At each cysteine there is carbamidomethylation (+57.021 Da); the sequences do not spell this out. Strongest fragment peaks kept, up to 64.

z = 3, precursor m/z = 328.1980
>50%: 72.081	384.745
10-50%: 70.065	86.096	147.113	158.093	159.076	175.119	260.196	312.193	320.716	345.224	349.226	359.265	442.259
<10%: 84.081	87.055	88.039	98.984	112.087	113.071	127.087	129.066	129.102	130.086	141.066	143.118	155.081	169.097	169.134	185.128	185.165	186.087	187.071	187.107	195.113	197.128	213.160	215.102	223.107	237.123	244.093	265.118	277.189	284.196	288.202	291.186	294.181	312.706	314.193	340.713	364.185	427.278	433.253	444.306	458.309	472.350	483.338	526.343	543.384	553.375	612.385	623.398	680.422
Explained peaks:
| m/z | ion |
|---|---|
| 72.081 | imm. V |
| 384.745 | y7^2 |
| 442.259 | y8^2 |
| 86.096 | imm. L/I |
| 175.119 | y1 |
| 349.226 | y6^2 |
| 70.065 | imm. P |
| 320.716 | y5^2 |
| 158.093 | y1-NH3 |
| 159.076 | int. DA-CO |
| 187.107 | a2 |
| 427.278 | y3-NH3 |
| 112.087 | imm. R-NH3 |
| 88.039 | imm. D |
| 340.713 | y6-NH3^2 |
| 215.102 | b2 |
| 187.071 | int. DA |
| 185.165 | int. VL-CO |
| 680.422 | y6-NH3 |
| 433.253 | y8-H2O^2 |
| 169.134 | int. PV-CO |
| 526.343 | y4-NH3 |
| 213.160 | int. VL |
| 623.398 | y5-NH3 |
| 127.087 | int. GP-CO |
| 155.081 | int. GP |
| 129.066 | int. AG |
| 244.093 | int. DAG |
| 314.193 | y2-NH3 |
| 197.128 | int. PV |
| 444.306 | y3 |
Potential peptides: {"VDAGPVLRR": "99%"}
Modifications: none | Formula: C42H75N15O12 | Monoisotopic mass: 981.5720 Da | Precursor error: +0.2 ppm | Explained intensity: 68% | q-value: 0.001 | Source protein: Large ribosomal subunit protein uL22 (rplV, P56047) | Residues: 71-79 | Measured neutral mass: 981.572 Da

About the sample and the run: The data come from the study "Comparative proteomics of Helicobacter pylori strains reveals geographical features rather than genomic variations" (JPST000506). Protease used: trypsin.